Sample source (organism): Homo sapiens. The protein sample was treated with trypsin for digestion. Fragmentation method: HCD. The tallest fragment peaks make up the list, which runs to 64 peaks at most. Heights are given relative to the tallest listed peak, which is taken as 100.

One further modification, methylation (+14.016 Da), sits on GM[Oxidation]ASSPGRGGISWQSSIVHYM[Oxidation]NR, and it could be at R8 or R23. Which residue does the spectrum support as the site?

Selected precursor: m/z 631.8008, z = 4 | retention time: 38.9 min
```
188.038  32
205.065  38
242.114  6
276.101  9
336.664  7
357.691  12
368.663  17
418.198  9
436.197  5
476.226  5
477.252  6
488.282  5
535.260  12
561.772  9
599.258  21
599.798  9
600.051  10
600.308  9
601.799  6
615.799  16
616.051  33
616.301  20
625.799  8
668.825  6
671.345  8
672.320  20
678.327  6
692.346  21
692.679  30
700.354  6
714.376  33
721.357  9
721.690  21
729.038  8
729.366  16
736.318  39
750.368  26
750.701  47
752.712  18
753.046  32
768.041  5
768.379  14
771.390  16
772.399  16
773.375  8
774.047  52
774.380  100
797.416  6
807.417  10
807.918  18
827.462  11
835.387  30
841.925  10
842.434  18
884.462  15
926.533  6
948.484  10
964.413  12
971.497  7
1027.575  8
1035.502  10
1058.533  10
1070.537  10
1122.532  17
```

Site: R8. Peptide: GM[Oxidation]ASSPGR[Methyl]GGISWQSSIVHYM[Oxidation]NR. The evidence from y(4) at 599.258, y(5) at 736.318 and y(6) at 835.387 fits R8 and not R23.

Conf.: very strong
Fragment annotation:
- 774.380: y(21)+++ M+1
- 774.047: y(21)+++
- 750.701: y(20)+++ M+1
- 736.318: y(5)
- 205.065: b(2)
- 616.051: precursor-CH4SO++++ M+1
- 692.679: y(18)+++ M+1
- 835.387: y(6)
- 750.368: y(20)+++
- 599.258: y(4)
- 721.690: y(19)+++ M+1
- 692.346: y(18)+++
- 616.301: precursor-CH4SO++++ M+2
- 672.320: y(5)-CH4SO
- 368.663: y(5)++
- 1122.532: y(9)
- 615.799: precursor-CH4SO++++
- 772.399: y(6)-CH4SO M+1
- 771.390: y(6)-CH4SO
- 535.260: y(4)-CH4SO
- 1058.533: y(9)-CH4SO
- 1035.502: y(8)
- 561.772: y(9)++
- 418.198: y(6)++
- 721.357: y(19)+++
- 276.101: b(3)
- 625.799: y(10)++
- 336.664: y(5)-CH4SO++
- 242.114: SPG internal
- 436.197: y(3)